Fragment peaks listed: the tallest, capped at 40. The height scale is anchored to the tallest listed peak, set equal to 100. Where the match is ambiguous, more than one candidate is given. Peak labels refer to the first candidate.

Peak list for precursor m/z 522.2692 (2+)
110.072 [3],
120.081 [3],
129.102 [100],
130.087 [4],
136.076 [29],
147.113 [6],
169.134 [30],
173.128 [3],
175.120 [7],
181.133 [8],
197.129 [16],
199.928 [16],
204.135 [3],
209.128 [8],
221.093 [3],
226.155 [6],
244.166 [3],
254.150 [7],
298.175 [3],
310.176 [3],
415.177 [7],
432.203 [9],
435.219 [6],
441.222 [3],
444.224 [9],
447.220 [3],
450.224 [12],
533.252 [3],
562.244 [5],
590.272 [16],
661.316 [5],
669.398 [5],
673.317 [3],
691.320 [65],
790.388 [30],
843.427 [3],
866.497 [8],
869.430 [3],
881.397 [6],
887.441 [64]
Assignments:
- y1+, 175.120
- y3+, 432.203
- y4+, 533.252
- y5+, 590.272
- y6+, 691.320
- y7+, 790.388
- y8+, 887.441
- y8++, 444.224
- b2+, 254.150
- y3-NH3+, 415.177
- y8-H2O++, 435.219
- a1+, 129.102
- a2+, 226.155
- int PV-CO, 169.134
- int PV, 197.129
- int PVT, 298.175
Possible sequences:
#1 [+57.0215]-VPVTGTPC[+57.0215]R | 90%
Mods: carbamidomethylation on the N-terminus and carbamidomethylation on C8 | Elemental formula: C43H74N14O14S | Monoisotopic mass: 1042.5230 Da | Precursor error: +0.8 ppm | Bond coverage: 7 of 8 | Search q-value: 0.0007 | From protein: Transferrin-like domain-containing protein (GEV33_008718, A0A8J6LC27) | Species: Tenebrio molitor | Neutral mass: 1042.524 Da

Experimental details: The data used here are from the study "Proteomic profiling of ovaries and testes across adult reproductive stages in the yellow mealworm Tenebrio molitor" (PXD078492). The sample originates from Tenebrio molitor. The study profiles the proteomes of adult yellow mealworm gonads to follow reproductive ageing. Ovaries and testes were taken from one eclosion cohort at 1, 20 and 50 days after eclosion: newly emerged adults, peak oviposition and post-peak. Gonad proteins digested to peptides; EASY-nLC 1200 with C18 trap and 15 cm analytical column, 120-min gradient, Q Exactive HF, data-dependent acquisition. The proteins had been digested by trypsin. Which instrument and fragmentation? Q Exactive HF and HCD.